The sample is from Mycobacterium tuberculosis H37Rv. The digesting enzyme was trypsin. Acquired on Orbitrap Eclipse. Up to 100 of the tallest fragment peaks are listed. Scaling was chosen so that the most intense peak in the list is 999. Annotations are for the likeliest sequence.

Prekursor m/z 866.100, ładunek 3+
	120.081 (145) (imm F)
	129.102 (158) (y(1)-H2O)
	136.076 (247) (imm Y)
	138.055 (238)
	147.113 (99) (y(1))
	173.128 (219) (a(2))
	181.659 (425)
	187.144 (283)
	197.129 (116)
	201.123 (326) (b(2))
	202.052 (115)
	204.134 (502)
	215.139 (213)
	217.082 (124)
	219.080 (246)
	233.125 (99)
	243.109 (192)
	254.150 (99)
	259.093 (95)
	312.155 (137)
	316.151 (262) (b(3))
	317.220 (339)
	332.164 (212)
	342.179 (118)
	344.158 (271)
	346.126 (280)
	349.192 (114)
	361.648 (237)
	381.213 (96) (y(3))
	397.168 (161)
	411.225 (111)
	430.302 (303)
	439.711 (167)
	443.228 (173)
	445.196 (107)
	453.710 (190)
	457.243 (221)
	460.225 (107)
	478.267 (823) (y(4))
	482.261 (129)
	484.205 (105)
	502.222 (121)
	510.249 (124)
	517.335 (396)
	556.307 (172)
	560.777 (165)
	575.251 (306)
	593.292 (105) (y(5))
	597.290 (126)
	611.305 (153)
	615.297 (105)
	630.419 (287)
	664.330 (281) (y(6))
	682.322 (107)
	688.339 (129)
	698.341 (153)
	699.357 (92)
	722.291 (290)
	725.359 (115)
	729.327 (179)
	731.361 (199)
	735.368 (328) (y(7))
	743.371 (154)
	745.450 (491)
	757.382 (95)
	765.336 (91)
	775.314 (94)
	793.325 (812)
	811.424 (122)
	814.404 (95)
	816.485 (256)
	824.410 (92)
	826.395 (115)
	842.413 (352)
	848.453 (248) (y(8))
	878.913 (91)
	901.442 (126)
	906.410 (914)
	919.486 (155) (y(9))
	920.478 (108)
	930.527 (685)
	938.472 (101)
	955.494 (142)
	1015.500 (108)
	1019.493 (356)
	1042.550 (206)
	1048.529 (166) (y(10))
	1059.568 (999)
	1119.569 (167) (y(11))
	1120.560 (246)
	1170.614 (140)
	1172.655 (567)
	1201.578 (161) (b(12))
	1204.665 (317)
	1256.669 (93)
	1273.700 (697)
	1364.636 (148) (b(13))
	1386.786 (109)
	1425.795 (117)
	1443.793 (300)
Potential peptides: {"SIDFPLGDDLAGYIAEAIAADPSFK": "firm, 99%"}
Modified residues: none
Elemental formula: C119H178N26O39
Backbone bonds with an ion: 14 of 24
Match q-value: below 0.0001
Species: Mycobacterium tuberculosis
Precursor neutral mass: 2595.278 Da
Order not fixed by the main ion series: S1-I2, F4-G12, S23-F24
Likely also present: AM(ox)LQDM(ox)AILTGGQVISEEVGLTLENADLSLLGK/4 at m/z 866.20, with 204.134 (y(2)), 219.080 (b(2)), 317.220 (y(3)), 332.164 (b(3)), 430.302 (y(4)), 460.225 (b(4)), 517.335 (y(5)), 575.251 (b(5)), 630.419 (y(6)), 745.450 (y(7)), 793.325 (b(7)), 816.485 (y(8)), 906.410 (b(8)), 930.527 (y(9)), 1019.493 (b(9)), 1059.568 (y(10)), 1172.655 (y(11)), 1273.700 (y(12)), 1386.786 (y(13))